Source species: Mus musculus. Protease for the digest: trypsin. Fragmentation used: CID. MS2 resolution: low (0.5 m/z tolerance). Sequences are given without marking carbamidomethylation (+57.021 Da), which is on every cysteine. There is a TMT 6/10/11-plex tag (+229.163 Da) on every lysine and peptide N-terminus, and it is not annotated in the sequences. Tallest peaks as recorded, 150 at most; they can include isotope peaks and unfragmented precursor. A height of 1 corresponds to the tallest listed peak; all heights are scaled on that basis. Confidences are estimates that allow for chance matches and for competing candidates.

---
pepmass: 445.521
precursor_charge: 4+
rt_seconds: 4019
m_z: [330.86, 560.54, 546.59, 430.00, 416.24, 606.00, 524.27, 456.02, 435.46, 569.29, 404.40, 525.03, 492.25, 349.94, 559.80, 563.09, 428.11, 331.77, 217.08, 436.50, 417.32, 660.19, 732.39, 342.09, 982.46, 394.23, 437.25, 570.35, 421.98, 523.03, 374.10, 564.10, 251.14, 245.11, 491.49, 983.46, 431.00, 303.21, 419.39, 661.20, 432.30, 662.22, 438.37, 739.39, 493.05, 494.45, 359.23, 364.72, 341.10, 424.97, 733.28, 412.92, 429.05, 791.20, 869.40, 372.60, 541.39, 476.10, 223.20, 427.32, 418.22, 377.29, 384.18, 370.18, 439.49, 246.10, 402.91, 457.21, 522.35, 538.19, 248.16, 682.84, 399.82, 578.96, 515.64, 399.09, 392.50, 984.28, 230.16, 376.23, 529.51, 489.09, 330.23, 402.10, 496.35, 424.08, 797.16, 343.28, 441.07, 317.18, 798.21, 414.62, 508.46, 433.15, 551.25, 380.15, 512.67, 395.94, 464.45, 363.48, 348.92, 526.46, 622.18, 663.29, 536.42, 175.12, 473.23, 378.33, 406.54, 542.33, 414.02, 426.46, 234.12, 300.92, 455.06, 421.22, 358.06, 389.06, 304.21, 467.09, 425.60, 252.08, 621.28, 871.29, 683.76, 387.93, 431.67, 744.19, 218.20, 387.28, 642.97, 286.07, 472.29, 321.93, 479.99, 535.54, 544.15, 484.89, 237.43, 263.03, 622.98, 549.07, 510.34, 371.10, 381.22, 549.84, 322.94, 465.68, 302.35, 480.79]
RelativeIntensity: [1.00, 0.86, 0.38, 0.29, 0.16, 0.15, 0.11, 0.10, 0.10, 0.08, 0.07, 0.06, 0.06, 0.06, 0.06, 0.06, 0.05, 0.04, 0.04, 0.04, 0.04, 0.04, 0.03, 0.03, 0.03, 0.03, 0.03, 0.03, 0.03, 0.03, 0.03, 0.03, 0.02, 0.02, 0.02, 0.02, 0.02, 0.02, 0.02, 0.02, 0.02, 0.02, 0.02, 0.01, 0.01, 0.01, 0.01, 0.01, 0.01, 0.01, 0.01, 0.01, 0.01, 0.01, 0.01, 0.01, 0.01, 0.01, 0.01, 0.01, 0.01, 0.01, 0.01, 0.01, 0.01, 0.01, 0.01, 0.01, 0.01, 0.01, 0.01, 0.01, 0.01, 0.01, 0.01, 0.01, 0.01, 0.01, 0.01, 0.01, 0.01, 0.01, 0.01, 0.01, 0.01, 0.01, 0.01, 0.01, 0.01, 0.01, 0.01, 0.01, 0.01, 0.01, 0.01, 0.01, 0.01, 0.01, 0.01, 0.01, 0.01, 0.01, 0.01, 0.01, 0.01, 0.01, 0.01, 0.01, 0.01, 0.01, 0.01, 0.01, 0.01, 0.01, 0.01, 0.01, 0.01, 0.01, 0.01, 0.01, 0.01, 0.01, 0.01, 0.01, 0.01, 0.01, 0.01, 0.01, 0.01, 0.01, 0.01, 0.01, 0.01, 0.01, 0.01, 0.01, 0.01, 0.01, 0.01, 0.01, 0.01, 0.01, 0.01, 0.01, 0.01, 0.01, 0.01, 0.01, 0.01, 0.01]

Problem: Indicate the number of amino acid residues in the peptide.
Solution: Residues: 12.

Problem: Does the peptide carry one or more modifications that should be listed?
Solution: No, nothing to report.

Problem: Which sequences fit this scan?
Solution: {"LLLYHLHPFLQR": "99%"}

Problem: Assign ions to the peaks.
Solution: y5++ 330.86; b7++ 560.54; y3 416.24; y9++ 606.00; y8++ 524.27; y7++ or b2 456.02; b5++ 435.46; b3 569.29; y4 563.09; a2 428.11; y3 isotope 417.32; y5 660.19; b4 732.39; b6 982.46; b3 isotope 570.35; y4 isotope 564.10; b6 isotope 983.46; y5 isotope 661.20; b4 isotope 733.28